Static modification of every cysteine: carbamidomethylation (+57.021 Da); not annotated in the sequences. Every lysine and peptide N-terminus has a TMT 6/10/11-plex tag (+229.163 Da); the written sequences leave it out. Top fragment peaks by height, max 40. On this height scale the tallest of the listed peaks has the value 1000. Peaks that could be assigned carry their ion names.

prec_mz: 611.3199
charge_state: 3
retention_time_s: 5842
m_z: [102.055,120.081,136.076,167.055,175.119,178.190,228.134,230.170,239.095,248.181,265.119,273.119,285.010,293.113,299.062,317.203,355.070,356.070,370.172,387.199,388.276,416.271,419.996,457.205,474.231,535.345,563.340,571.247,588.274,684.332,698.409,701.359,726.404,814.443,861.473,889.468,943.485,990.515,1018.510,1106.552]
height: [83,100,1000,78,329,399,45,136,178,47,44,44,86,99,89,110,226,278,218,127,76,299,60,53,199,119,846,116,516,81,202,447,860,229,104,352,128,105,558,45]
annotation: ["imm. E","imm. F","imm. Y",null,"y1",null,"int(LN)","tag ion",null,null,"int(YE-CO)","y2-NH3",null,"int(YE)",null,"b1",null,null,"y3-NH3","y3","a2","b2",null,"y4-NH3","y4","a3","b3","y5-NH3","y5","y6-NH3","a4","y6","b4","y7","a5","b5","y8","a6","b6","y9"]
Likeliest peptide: SVFYYEILNSPDR
Estimated confidence: 0.99
Modified residues: only the fixed ones
Molecular formula: C82[13C]4H127N18[15N]O25
Precursor error: +1.3 ppm
Backbone bonds with an ion: 11 of 12
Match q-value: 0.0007
Protein's organism: Homo sapiens
Measured neutral mass: 1830.938 Da
Peptide ends: one end was not made by the enzyme

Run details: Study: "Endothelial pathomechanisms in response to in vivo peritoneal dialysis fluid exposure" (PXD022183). Organism: Homo sapiens. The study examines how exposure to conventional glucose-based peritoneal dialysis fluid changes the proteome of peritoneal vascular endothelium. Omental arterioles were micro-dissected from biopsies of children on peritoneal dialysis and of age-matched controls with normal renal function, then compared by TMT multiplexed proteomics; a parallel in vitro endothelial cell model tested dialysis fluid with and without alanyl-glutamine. Digestion was done with trypsin. The peptide ions were fragmented by HCD; the mass spectrometer was Q Exactive.